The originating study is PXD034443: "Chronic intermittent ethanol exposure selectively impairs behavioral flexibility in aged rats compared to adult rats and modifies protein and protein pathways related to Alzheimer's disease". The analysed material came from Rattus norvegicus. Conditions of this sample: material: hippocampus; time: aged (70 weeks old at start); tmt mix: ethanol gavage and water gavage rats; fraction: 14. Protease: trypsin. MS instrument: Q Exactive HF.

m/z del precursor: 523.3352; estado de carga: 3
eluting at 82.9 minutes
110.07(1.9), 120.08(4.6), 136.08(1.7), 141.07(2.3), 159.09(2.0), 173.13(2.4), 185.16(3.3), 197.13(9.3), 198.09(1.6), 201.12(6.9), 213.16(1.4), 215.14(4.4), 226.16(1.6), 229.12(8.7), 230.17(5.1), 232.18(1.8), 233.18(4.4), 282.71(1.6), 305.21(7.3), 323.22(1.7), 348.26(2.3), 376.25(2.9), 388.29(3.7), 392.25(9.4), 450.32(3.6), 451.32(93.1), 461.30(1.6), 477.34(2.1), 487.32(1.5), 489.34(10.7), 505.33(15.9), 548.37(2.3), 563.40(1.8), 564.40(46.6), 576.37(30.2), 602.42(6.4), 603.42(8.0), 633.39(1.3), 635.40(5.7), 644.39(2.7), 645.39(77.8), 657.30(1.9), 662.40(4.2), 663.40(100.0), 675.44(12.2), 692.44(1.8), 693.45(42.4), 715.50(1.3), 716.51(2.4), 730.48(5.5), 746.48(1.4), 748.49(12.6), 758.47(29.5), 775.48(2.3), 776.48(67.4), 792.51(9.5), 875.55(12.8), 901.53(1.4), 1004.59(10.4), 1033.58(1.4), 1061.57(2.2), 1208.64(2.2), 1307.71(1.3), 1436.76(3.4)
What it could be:
  [+304.2071]-SLASLVEIK[+304.2071]	firm
Chemical formula: C59[13C]14H128N12[15N]4O20
Calculated monoisotopic mass: 1566.9842 Da
Bond coverage: 8 of 8
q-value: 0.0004
Organism: Rattus norvegicus
Stretches of unproven order: none
Explained peaks: internal-SL-CO = 173.13, internal-LV-CO = 185.16, internal-SL = 201.12, internal-LV = 213.16, y1(2+) = 226.16, internal-VE = 229.12, y2(2+) = 282.71, cleaved tag = 305.21, b1 = 392.25, y1 = 451.32, a2 = 477.34, b2-H2O = 487.32, b2 = 505.33, a3 = 548.37, y2 = 564.40, b3 = 576.37, a4 = 635.40, b4-H2O = 645.39, b4 = 663.40, y3-H2O = 675.44, y3 = 693.45, a5 = 748.49, b5-H2O = 758.47, b5 = 776.48, y4 = 792.51, b6 = 875.55, b7 = 1004.59